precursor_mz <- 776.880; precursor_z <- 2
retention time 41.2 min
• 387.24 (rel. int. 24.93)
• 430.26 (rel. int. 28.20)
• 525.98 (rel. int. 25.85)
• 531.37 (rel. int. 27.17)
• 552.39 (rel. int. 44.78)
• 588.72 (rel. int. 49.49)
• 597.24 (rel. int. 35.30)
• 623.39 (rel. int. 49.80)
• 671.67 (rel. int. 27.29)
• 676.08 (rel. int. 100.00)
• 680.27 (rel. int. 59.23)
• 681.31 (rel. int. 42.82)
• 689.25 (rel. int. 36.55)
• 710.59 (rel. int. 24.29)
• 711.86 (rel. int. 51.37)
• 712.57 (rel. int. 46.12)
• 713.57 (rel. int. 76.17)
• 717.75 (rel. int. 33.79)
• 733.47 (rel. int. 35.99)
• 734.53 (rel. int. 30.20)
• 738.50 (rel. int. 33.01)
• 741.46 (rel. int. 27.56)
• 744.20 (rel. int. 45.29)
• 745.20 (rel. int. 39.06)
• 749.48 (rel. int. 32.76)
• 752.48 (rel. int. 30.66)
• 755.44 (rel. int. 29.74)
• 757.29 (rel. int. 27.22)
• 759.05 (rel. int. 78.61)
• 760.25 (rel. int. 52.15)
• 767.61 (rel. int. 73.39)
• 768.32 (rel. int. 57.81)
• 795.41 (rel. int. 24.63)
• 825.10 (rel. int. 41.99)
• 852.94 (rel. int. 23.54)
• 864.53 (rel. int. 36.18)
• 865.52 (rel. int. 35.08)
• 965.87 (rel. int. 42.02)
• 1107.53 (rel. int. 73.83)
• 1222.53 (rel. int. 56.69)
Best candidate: AMKDNELQAFEEK
Reliability: confident
PTMs: none; Chemical formula: C66H105N17O24S; Theoretical neutral mass: 1551.7239 Da; Cleavages seen: 7 of 12
Fragment assignments: 387.24 is y_3-H2O, 552.39 is y_4, 623.39 is y_5, 676.08 is y_11(2+), 689.25 is b_6, 741.46 is y_12(2+), 767.61 is p-H2O(2+), 864.53 is y_7, 1107.53 is y_9, 1222.53 is y_10

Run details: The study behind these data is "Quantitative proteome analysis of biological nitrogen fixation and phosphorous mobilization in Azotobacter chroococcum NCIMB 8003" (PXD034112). Enzyme: trypsin. MS2 spectra: CID, acquired on Orbitrap Fusion. The fragment scans are low resolution (about ±0.5 m/z).